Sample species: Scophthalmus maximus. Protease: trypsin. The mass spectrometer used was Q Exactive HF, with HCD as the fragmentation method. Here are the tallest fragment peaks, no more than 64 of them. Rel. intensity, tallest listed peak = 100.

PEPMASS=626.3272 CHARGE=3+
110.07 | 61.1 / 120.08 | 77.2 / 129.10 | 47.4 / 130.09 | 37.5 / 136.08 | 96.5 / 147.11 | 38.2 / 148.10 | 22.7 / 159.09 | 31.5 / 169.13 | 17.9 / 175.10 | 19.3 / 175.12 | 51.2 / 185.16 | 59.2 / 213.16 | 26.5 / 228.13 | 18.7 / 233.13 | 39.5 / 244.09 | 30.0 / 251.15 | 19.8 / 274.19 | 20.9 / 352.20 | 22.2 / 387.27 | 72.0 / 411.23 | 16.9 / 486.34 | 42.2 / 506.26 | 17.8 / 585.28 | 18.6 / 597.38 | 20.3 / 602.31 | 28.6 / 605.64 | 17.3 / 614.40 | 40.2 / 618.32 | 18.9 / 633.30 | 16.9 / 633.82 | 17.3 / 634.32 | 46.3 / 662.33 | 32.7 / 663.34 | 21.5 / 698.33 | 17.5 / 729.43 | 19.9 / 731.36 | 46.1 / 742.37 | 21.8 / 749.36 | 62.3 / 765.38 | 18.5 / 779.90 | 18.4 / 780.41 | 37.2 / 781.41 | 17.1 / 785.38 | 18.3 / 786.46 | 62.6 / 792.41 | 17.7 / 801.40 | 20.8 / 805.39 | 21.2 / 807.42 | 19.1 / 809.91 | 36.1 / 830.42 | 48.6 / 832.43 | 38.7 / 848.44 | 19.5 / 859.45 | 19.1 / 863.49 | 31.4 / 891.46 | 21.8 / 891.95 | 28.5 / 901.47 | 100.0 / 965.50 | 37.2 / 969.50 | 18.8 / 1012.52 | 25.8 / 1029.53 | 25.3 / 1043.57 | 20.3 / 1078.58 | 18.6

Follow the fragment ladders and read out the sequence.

Taking the precursor at m/z 626.3272 with its charge of 3+, we get a neutral mass of 1875.960 Da.

y ions: C-terminus first, starting mass water plus a proton (19.018):
y1 175.12: +156.10 = R
y2 274.19: +99.07 = V
y3 387.27: +113.08 = L/I
y4 486.34: +99.07 = V
y5 614.40: +128.06 = Q
y6 729.43: +115.03 = D
y7 786.46: +57.03 = G
y8 901.47: +115.01 = D
y9 1029.53: +128.06 = Q
Beyond the last y ion, up to the whole peptide (MH+): 847.44 = a gap that this step does not resolve

Here is the b series, read from the N-terminus and starting from a proton (1.007):
b 352.20: +351.19 = a gap that this step does not resolve
b 662.33: +310.13 = perhaps F + Y (order unknown)
b 749.36: +87.03 = S
b 848.44: +99.08 = V

What the steps support is <gap 351.19><gap 310.13>SVQDGDQVLVR; they leave the rest open. Each L may be isoleucine.

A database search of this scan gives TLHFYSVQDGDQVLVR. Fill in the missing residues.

- TLH: calculated 351.191, observed 351.19
- FY: calculated 310.132, observed 310.13
The whole peptide comes to 1875.948 Da, against 1875.960 measured.

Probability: 0.90
Annotation: 110.07 (immonium H); 120.08 (immonium F); 136.08 (immonium Y); 175.12 (y1+); 185.16 (int(VL-CO)); 213.16 (int(VL)); 228.13 (int(VQ)); 244.09 (int(QD)); 251.15 (int(LH)); 274.19 (y2+); 352.20 (b3+); 387.27 (y3+); 486.34 (y4+); 506.26 (y9-H2O++); 597.38 (y5-NH3+); 614.40 (y5+); 662.33 (b5+); 729.43 (y6+); 731.36 (b6-H2O+); 749.36 (b6+); 786.46 (y7+); 830.42 (b7-H2O+); 848.44 (b7+); 901.47 (y8+); 1012.52 (y9-NH3+); 1029.53 (y9+)